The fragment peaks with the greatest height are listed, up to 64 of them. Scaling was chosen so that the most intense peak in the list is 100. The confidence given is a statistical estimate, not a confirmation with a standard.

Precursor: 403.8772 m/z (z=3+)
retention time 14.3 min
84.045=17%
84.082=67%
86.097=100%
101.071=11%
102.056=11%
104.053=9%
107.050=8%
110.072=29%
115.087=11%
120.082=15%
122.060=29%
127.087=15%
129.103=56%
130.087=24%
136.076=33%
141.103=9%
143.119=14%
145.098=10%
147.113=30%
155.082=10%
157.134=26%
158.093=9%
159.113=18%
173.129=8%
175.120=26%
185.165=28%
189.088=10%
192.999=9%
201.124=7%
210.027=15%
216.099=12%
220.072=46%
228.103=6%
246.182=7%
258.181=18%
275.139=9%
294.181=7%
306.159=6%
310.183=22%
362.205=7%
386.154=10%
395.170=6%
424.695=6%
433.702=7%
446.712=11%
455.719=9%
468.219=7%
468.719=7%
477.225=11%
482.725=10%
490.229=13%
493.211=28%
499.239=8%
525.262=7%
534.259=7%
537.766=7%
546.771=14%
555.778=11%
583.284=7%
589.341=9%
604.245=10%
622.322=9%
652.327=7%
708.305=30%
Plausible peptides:
  VLSPADKTNVK with a calcium ion in place of two protons (+37.947 Da) (unlocalised), probability 90%
Measured neutral mass: 1208.610 Da
Interpreted peaks:
immonium K-NH3	84.082
immonium L/I	86.097
y1-H2O	129.103
y1-NH3	130.087
y1	147.113
a2	185.165
y2	246.182
y8-H2O(2+)	446.712
y8(2+)	455.719
b9(2+)	482.725
y9-H2O(2+)	490.229
y9(2+)	499.239
y10-H2O(2+)	546.771
y10(2+)	555.778

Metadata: Protease for the digest: trypsin. Peptides were fragmented with HCD and the spectra were recorded on Q Exactive HF.